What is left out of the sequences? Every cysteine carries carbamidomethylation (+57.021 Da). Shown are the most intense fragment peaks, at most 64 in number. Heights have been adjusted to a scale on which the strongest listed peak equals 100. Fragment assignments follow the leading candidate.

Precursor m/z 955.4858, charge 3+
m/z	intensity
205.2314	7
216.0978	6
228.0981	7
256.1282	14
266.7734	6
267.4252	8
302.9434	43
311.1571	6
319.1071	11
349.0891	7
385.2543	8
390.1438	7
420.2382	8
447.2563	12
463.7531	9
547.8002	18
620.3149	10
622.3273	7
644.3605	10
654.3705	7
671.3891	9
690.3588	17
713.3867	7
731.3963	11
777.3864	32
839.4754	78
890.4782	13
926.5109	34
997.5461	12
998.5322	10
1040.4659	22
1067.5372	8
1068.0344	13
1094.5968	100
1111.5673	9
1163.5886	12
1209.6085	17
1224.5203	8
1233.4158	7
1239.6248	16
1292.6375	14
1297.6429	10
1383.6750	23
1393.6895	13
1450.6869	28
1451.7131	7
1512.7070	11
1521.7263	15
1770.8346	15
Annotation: 216.10 -> internal-SQ | 256.13 -> internal-PAS | 385.25 -> y3 | 420.24 -> y8(2+) | 463.75 -> y9(2+) | 547.80 -> y11(2+) | 620.31 -> b11(2+) | 644.36 -> b6 | 671.39 -> y6 | 713.39 -> b7-H2O | 731.40 -> b7 | 839.48 -> y8 | 926.51 -> y9 | 997.55 -> y10 | 1067.54 -> y20(2+) | 1068.03 -> y20(2+) iso1 | 1094.60 -> y11 | 1111.57 -> b10 | 1209.61 -> y12 | 1239.62 -> b11 | 1383.68 -> y14 | 1512.71 -> y15 | 1770.83 -> b16
Putative IDs:
  LKSTVDSPPWQLESSDPASPAASQPLR, 0.99
Modified residues: none
Formula: C125H198N34O43
Precursor mass error: +0.1 ppm
Matched intensity: 57%
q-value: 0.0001
Organism: Homo sapiens

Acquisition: Sampled organism(s): Homo sapiens. Recorded for this sample: strain: HEK293; material: cells; extract: FLAG immunoprecipitation. The protease here was trypsin. Fragmentation was carried out by HCD, with Q Exactive HF as the instrument.